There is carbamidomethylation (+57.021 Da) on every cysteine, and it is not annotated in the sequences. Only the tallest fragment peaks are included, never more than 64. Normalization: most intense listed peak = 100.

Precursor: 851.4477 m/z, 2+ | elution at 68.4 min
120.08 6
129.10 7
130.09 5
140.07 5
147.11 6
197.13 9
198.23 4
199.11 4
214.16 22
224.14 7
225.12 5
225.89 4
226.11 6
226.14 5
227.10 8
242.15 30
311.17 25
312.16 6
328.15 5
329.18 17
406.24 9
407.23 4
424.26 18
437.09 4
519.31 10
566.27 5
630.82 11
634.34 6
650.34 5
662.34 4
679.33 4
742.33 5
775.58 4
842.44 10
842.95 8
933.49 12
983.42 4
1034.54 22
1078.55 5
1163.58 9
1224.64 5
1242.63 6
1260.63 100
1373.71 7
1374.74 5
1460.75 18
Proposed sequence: QLSLPETGELDSATLK
Confidence in the match: confident, 99%
Modifications: none; Elemental formula: C73H124N18O28; Calculated mass: 1700.8832 Da; Precursor error: -1.4 ppm; Backbone bonds with an ion: 9 of 15; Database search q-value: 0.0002; Protein match: Matrix metalloproteinase-9 (MMP9, P14780); Protein's organism: Homo sapiens; Neutral mass: 1700.881 Da; Order not shown by the fragments: Q1-L2, G8-L10, S12-L15
Identified fragments: 147.11 -> y1 | 519.31 -> y5 | 634.34 -> y6 | 933.49 -> y9 | 1034.54 -> y10 | 1163.58 -> y11 | 1260.63 -> y12 | 630.82 -> y12++ | 1373.71 -> y13 | 1460.75 -> y14 | 242.15 -> b2 | 329.18 -> b3 | 129.10 -> y1-H2O | 130.09 -> y1-NH3 | 1242.63 -> y12-H2O | 224.14 -> b2-H2O | 225.12 -> b2-NH3 | 311.17 -> b3-H2O | 312.16 -> b3-NH3 | 424.26 -> b4-H2O | 214.16 -> a2 | 842.44 -> p-H2O++ | 199.11 -> internal-PE-CO | 227.10 -> internal-PE | 328.15 -> internal-PET

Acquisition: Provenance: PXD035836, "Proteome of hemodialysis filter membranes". Sampled organism(s): Homo sapiens. Recorded for this sample: material: hemodialysis membrane eluate; clinical group: end stage renal disease; treatment: hemodialysis; extract: chaotropic buffer elution; time: day 9; method: Orbitrap Exploris 480 with FAIMS. Digestion protease: trypsin. Frag. method: HCD.